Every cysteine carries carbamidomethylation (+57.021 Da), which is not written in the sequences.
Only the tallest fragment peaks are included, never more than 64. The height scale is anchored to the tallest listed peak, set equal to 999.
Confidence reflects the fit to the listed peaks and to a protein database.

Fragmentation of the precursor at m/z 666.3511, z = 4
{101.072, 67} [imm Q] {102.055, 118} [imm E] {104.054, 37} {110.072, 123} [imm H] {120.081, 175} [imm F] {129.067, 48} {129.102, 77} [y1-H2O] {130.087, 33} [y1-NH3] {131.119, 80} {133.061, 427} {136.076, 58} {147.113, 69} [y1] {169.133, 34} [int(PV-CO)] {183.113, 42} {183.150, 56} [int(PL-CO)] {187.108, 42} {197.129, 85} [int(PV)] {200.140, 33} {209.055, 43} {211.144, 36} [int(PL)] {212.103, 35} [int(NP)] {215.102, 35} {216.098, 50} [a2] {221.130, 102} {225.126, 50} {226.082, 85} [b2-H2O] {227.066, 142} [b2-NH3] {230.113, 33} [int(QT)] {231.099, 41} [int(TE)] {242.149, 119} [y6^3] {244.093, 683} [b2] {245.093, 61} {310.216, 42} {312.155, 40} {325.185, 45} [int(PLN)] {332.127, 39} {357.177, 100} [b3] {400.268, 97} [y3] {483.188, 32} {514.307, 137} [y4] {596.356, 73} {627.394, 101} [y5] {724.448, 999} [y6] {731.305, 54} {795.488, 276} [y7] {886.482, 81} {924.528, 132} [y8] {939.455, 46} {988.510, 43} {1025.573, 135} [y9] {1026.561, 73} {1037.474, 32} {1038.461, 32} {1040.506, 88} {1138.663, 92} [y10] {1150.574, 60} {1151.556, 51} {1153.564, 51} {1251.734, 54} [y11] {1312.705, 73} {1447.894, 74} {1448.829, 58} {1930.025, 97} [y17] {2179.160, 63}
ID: DQLQTFSEEHPVLLTEAPLNPRK, near certain
Bond coverage: 13 of 22
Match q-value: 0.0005
Species: Rattus norvegicus
Order taken from the database: D1-Q2, Q4-F6, S7-V12, P21-R22

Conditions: Derived from Rattus norvegicus. The peptides come from proteins digested with trypsin. Mass spectrometer: Q Exactive HF-X. Charge deconvolution was applied to those fragments whose charge was readable.